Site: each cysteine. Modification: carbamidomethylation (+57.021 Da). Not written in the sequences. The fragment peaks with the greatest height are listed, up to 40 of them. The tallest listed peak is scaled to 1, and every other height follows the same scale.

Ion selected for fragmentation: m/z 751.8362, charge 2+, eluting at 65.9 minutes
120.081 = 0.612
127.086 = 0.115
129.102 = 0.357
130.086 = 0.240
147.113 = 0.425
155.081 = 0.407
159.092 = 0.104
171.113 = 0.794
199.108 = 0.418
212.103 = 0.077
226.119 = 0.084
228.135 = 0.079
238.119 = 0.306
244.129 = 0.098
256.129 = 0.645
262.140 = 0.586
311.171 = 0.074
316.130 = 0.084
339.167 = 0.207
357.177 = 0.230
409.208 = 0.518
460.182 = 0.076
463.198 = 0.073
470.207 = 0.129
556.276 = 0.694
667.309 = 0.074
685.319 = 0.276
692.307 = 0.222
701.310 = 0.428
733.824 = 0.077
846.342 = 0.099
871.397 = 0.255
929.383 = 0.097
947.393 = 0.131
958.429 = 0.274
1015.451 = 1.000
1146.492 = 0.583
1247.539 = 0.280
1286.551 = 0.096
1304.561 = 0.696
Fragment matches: immonium F (120.08), int. PG-CO (127.09), y1-H2O (129.10), y1-NH3 (130.09), y1 (147.11), int. PG (155.08), immonium W (159.09), a2 (171.11), b2 (199.11), a3 (228.14), b3-H2O (238.12), y2-H2O (244.13), b3 (256.13), y2 (262.14), int. WE (316.13), b4-H2O (339.17), b4 (357.18), y3 (409.21), int. GSWE (460.18), int. WEF (463.20), b5-H2O (470.21), y4 (556.28), y5-H2O (667.31), y5 (685.32), y12-H2O++ (692.31), y12++ (701.31), y6 (871.40), b9-H2O (929.38), b9 (947.39), y7 (958.43), y8 (1015.45), y9 (1146.49), y10 (1247.54), y11-H2O (1286.55), y11 (1304.56)
Interpretation: TPGTMGSWEFFDK 0.99
Modifications: none
Elemental formula: C69H95N15O21S
Precursor mass error: +2.0 ppm
Share of listed intensity explained: 97%
Bond coverage: 12 of 12
Neutral mass: 1501.658 Da

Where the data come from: The proteins had been digested by trypsin. Measured on Orbitrap Exploris 480 (HCD).